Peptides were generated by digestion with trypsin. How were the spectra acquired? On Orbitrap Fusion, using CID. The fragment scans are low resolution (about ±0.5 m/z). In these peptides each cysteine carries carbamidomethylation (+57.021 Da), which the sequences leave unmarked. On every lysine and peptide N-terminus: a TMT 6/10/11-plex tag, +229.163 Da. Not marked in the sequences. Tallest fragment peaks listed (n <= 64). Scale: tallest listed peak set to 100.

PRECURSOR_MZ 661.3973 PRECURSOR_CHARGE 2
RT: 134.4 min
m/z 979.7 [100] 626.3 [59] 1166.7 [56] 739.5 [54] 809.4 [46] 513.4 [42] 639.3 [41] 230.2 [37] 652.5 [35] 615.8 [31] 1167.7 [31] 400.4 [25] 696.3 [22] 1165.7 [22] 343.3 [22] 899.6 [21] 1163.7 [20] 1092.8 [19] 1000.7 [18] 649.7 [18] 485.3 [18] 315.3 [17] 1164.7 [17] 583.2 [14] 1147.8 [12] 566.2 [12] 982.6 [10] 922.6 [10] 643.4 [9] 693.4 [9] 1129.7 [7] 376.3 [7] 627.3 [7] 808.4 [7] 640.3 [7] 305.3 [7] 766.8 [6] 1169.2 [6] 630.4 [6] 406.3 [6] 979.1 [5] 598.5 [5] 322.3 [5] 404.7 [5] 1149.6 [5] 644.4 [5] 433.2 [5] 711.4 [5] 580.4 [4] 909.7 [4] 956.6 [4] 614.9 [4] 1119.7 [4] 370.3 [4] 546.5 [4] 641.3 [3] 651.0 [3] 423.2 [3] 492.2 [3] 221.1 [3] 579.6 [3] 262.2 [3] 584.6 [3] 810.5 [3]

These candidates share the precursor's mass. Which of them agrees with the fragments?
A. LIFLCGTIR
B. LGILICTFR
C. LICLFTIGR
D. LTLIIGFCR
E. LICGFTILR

The answer is LGILICTFR, option B. Matched b and y ions by option: 4 for A, 15 for B, 4 for C, 4 for D and 5 for E.

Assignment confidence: high
Peak assignments:
- 305.3: y2-17
- 315.3: a1
- 322.3: y2
- 343.3: b1
- 400.4: b2
- 406.3: y3-17
- 423.2: y3
- 485.3: a3
- 513.4: b3
- 566.2: y4-17
- 583.2: y4
- 598.5: a4
- 626.3: b4
- 627.3: b4 13C
- 652.5: precursor-18^2
- 696.3: y5
- 739.5: b5
- 809.4: y6
- 810.5: y6 13C
- 899.6: b6
- 922.6: y7
- 979.7: y8
- 982.6: b7-18
- 1000.7: b7
- 1119.7: a8
- 1129.7: b8-18
- 1147.8: b8